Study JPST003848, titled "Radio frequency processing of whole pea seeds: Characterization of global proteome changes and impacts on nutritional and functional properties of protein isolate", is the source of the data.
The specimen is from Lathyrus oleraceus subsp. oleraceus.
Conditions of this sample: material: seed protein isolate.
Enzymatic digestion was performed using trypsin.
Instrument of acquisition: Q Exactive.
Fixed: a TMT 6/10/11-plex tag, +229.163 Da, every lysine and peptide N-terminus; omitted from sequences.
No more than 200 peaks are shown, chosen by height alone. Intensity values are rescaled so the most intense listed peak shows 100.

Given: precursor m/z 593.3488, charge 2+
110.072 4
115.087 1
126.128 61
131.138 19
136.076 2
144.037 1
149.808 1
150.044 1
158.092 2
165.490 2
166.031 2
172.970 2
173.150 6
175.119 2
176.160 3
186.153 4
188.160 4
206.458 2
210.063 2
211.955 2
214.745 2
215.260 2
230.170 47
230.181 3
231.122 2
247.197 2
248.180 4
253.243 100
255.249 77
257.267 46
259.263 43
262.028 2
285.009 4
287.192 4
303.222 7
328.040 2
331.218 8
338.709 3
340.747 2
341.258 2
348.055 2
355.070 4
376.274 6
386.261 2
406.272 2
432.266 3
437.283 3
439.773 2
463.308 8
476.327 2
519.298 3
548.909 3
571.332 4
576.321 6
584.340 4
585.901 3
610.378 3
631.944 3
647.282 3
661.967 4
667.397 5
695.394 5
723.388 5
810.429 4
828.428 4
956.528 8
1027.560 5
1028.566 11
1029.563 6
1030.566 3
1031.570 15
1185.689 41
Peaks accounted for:
126.13: tag reporter
230.17: whole tag
1185.69: precursor+
131.14: tag reporter
331.22: b(1)+
463.31: y(2)+
303.22: a(1)+
576.32: b(4)+
376.27: y(1)+
667.40: y(4)+
723.39: b(5)+
695.39: a(5)+
584.34: precursor-H2O++
519.30: b(3)+
432.27: b(2)+
610.38: y(3)+
ID: TTSGFSK
Est. probability: 75%
Lower-ranked matches: none of these, probability 25%